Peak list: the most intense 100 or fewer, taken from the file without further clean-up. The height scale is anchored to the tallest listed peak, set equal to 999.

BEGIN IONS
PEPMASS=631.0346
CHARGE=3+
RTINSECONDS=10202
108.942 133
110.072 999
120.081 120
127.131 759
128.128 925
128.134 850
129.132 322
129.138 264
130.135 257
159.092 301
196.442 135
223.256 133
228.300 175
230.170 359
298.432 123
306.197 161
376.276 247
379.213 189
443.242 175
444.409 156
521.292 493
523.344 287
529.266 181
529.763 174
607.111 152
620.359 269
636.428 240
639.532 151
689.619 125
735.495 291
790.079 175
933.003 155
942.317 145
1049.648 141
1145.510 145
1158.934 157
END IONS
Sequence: (tmt)-YQVHQDGVVLFK(tmt)
Probability correct: 0.99
Mods: a TMT 6/10/11-plex tag on the N-terminus and a TMT 6/10/11-plex tag on K12; Mass error: +2.7 ppm; Bond coverage: 9 of 11; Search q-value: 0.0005
Fragment assignments: 110.072 [Imm-H] | 120.081 [Imm-F] | 127.131 [tag reporter] | 128.128 [tag reporter] | 128.134 [tag reporter] | 129.132 [tag reporter] | 129.138 [tag reporter] | 130.135 [tag reporter] | 230.170 [tag ion] | 376.276 [y1] | 379.213 [b4(2+)] | 443.242 [b5(2+)] | 521.292 [b2] | 523.344 [y2] | 529.266 [b7(2+)] | 529.763 [b7(2+)+i] | 620.359 [b3] | 636.428 [y3] | 735.495 [y4]

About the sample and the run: This sample is of Oryctolagus cuniculus origin. Experimental condition: strain: New Zealand White; material: left ventricular myocardium; tmt channels: daunorubicin-treated and saline control, 3 animals each. The proteins were cleaved with trypsin. Fragment spectra were generated by HCD and measured on Q Exactive.